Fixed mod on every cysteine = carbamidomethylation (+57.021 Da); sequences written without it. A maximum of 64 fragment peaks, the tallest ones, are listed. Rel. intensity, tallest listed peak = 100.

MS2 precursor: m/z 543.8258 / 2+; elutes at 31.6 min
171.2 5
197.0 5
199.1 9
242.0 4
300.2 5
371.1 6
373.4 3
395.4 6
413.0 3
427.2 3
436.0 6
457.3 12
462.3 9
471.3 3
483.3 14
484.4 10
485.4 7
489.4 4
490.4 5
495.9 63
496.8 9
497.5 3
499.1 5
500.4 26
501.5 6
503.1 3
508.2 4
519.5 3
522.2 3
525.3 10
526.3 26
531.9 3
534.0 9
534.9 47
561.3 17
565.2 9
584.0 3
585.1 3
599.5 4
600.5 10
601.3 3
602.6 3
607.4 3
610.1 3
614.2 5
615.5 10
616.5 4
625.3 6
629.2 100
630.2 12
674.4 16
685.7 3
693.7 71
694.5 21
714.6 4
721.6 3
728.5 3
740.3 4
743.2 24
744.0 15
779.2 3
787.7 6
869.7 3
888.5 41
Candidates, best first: {"VVTLLVDEAK": "99%"}
PTMs: none
Molecular formula: C49H87N11O16
Intensity explained: 24%
Bonds covered: 5 of 9
Precursor neutral mass: 1085.637 Da
Order not shown by the fragments: D7-K10
Identified fragments: 171.2 a2, 199.1 b2, 300.2 b3, 395.4 b4-H2O, 462.3 y4, 526.3 b5, 534.9 parent-H2O++, 561.3 y5, 607.4 b6-H2O, 674.4 y6, 888.5 y8

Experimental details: Sample details: organism: Thraustochytrium sp; strain: ATCC 26185; material: cells; treatment: NaCl 0 g/L. Digestion protease: trypsin. These are CID spectra. Fragment m/z values are accurate only to about 0.5.